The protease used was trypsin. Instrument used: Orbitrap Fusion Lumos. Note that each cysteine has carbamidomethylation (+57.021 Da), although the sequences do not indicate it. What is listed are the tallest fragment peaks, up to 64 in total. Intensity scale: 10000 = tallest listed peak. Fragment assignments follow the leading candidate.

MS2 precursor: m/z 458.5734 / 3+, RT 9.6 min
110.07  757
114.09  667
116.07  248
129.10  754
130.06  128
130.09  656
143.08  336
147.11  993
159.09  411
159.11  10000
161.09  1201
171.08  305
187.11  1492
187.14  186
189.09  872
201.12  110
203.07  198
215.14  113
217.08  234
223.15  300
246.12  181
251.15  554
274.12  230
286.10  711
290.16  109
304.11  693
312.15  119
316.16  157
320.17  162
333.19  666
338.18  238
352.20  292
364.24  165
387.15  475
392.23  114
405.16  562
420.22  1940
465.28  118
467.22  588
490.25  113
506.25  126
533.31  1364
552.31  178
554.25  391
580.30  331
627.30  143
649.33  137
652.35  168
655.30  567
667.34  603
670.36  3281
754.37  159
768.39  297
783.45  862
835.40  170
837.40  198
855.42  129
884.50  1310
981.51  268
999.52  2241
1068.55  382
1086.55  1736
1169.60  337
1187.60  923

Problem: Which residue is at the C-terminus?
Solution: Lysine (K)

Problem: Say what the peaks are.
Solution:
147.11: y1
333.19: y2
420.22: y3
533.31: y4
670.36: y5
783.45: y6
392.23: y6^2+
884.50: y7
999.52: y8
1086.55: y9
1187.60: y10
187.11: b2
129.10: y1-H2O
130.09: y1-NH3
316.16: y2-NH3
652.35: y5-H2O
981.51: y8-H2O
1068.55: y9-H2O
1169.60: y10-H2O
159.11: a2
161.09: int(TS-CO)
171.08: int(TS-H2O)
187.14: int(TI-CO)
189.09: int(TS)
201.12: int(VT)
203.07: int(SD)
215.14: int(TI)
217.08: int(DT)
223.15: int(IH-CO)
246.12: int(SW-CO)
251.15: int(IH)
274.12: int(SW)
286.10: int(TSD-H2O)
304.11: int(TSD)
320.17: int(HIS-H2O)
338.18: int(HIS)
352.20: int(TIH)
364.24: int(IHI)
405.16: int(TSDT)
465.28: int(TIHI)
467.22: int(DTIH)
110.07: imm H
159.09: imm W

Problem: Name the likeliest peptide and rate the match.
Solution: SVTSDTIHISWK - firm, 99%

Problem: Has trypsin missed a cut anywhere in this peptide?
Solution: None.

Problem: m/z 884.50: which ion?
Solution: It is y7 at m/z 884.50: the last 7 residues (TIHISWK), charge 1+.

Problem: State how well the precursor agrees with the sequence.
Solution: The deviation from the calculated m/z of 458.5735 is -0.2 ppm.

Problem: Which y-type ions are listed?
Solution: y1, y2, y3, y4, y5, y6, y7, y8, y9 and y10.